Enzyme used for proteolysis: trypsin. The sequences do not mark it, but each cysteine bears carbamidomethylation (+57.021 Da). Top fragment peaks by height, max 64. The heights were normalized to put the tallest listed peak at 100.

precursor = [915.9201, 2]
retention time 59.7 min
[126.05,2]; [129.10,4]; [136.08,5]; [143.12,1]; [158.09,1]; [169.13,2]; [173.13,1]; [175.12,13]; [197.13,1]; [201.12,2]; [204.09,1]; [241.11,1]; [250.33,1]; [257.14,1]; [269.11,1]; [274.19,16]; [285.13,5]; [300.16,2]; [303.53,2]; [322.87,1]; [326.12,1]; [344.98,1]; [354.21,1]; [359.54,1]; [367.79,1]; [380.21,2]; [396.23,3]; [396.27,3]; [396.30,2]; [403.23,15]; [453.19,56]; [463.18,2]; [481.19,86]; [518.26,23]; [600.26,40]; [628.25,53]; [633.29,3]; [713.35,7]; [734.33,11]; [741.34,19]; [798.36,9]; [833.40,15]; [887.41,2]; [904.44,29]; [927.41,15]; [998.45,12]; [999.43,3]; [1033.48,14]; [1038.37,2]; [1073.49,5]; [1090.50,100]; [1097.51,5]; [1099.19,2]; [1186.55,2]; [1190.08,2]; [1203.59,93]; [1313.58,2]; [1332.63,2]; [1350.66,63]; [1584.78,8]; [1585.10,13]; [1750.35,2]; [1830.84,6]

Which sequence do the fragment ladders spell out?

For precursor m/z 915.9201 and charge 2+: neutral mass 1829.826 Da.

Series: y; read from: C-terminus; start: water plus a proton (19.018):
y1 175.12: +156.10 = R
y2 274.19: +99.07 = V
y3 403.23: +129.04 = E
y4 518.26: +115.03 = D
y5 633.29: +115.03 = D
y6 734.33: +101.04 = T
y7 833.40: +99.07 = V
y8 904.44: +71.04 = A
y9 1033.48: +129.04 = E
y10 1090.50: +57.02 = G
y11 1203.59: +113.09 = L/I
y12 1350.66: +147.07 = F
Mass difference, last y ion to MH+: 480.17 = a gap, not read here

Take a proton (1.007) as the start and read the b series from the N-terminus:
b 481.19: +480.18 = a gap, not read here
b 628.25: +147.06 = F
b 741.34: +113.09 = L/I
b 798.36: +57.02 = G
b 927.41: +129.05 = E
b 998.45: +71.04 = A
b 1097.51: +99.06 = V
b 1313.58: +216.07 = maybe D + T, or E + S; order not shown

These steps get as far as [480.18]FLGEAVTDDEVR, leaving the gaps open. L stands for leucine or isoleucine, which have the same mass.

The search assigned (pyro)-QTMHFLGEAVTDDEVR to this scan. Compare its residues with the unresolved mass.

- (pyro)-QTMH: calculated 480.179, observed 480.18
The peptide's calculated mass is 1829.825 Da.

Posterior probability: 99%
Fragment assignments: 158.09 is y1-NH3, 173.13 is int(VT-CO), 175.12 is y1, 201.12 is int(VT), 241.11 is int(MH-CO), 257.14 is int(HF-CO), 269.11 is int(MH), 274.19 is y2, 285.13 is int(HF), 300.16 is int(LGE), 326.12 is b3-H2O, 403.23 is y3, 453.19 is a4, 463.18 is b4-H2O, 481.19 is b4, 518.26 is y4, 600.26 is a5, 628.25 is b5, 633.29 is y5, 713.35 is a6, 734.33 is y6, 741.34 is b6, 798.36 is b7, 833.40 is y7, 887.41 is y8-NH3, 904.44 is y8, 927.41 is b8, 998.45 is b9, 1033.48 is y9, 1090.50 is y10, 1097.51 is b10, 1186.55 is y11-NH3, 1203.59 is y11, 1313.58 is b12, 1350.66 is y12, 1830.84 is p